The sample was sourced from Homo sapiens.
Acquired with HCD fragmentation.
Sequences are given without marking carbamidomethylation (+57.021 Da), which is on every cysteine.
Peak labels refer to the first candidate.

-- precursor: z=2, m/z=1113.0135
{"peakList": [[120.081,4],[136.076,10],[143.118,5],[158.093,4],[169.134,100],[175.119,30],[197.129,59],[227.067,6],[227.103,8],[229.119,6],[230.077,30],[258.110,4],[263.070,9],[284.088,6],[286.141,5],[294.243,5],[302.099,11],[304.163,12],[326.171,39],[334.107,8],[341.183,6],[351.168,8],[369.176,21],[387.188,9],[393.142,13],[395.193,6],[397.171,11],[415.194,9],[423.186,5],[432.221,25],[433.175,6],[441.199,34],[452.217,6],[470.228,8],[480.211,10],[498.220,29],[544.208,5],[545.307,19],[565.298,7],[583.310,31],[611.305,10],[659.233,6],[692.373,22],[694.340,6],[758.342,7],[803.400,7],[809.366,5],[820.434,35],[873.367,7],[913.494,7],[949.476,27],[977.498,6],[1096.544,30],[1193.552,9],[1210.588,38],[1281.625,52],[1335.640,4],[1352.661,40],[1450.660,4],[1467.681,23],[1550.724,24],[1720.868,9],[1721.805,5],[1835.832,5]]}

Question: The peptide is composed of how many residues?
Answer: Residue count: 19.

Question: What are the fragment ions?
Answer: a2 at 169.13 | b2 at 197.13 | y10 at 1281.63 | y11 at 1352.66 | b3 at 326.17 | y9 at 1210.59 | y6 at 820.43 | b4 at 441.20 | a6 at 583.31 | y1 at 175.12 | y8 at 1096.54 | b5 at 498.22 | y7 at 949.48 | y3 at 432.22 | y13-CH4SO at 1550.72 | y12 at 1467.68 | y5 at 692.37 | y4 at 545.31 | y2 at 304.16 | int EDG at 302.10 | b5-H2O at 480.21 | b6 at 611.31 | y9-NH3 at 1193.55 | y3-NH3 at 415.19 | int M(+15.99)D at 263.07 | int M(+15.99)DA at 334.11 | a5 at 470.23 | b7 at 758.34 | y6-NH3 at 803.40 | b8 at 873.37 | int VE at 229.12 | b7-CH4SO at 694.34 | int DGIM(+15.99) at 433.18 | int EDG-H2O at 284.09 | b8-CH4SO at 809.37 | int DGI at 286.14 | b4-H2O at 423.19 | F immonium at 120.08 | y1-NH3 at 158.09 | y11-NH3 at 1335.64 | int EQ at 258.11 | y12-NH3 at 1450.66

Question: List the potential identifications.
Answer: PVEDGIM(+15.99)DAANFEQFLQER
Match confidence: high, 99%
Other candidates: n/a

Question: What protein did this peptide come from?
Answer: Large ribosomal subunit protein eL22 (RPL22, P35268), residues 28 to 46.

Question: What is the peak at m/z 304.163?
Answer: The ion observed at m/z 304.163 is y2. It represents the last 2 residues (ER), charge 1+.

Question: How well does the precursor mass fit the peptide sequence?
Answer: The expected m/z is 1113.0126, making the error +0.8 ppm.

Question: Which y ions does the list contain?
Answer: y1, y2, y3, y4, y5, y6, y7, y8, y9, y10, y11 and y12.